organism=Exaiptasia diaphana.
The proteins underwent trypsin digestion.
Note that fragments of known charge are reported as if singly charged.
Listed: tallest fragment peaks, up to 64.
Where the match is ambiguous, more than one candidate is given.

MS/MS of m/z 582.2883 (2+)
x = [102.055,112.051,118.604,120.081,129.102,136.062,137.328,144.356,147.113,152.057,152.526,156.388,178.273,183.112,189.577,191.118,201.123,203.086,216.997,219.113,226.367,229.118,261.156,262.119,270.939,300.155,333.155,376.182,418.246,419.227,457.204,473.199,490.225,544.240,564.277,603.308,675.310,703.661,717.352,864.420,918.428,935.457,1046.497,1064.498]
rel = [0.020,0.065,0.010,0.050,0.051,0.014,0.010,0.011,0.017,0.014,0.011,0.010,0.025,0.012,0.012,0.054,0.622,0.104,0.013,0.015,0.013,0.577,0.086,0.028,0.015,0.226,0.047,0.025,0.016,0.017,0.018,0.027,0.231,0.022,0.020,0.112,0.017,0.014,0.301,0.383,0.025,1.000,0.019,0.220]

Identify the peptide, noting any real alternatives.
VEAFNINDNK - confident

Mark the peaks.
y8 935.457
a2 201.123
b2 229.118
y7 864.420
y6 717.352
y4 490.225
b3 300.155
y9 1064.498
y5 603.308
y2 261.156
internal AF-CO 191.118
y1-H2O 129.102
imm. F 120.081
internal AFN 333.155
internal FN 262.119
y4-NH3 473.199
y8-NH3 918.428
y3 376.182
b5-NH3 544.240
imm. E 102.055
y9-H2O 1046.497
internal NIND 457.204
y1 147.113
internal AF 219.113

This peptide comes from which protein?
Kelch repeat-containing protein (A0A913YDU1), residues 177 to 186.